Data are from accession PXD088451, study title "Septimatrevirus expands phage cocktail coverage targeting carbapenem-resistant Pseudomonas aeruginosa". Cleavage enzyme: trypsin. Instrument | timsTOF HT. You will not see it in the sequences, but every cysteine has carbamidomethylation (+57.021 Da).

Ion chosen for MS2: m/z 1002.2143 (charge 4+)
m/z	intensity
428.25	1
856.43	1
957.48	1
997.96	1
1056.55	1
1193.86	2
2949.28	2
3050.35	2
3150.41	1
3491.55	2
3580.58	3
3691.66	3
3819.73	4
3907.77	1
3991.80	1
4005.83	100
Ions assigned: 856.43 [y6]; 957.48 [y7]; 1056.55 [y8]; 3491.55 [y28]; 3691.66 [y30]; 3819.73 [y31]; 428.25 [b4]; 3150.41 [b27]; 997.96 [p-NH3^4+]; 4005.83 [p]
Peptide call: VSQISNEAFENDNHQFEFHPSFDMVVTYNQYIR (0.60)
Measured neutral mass: 4004.828 Da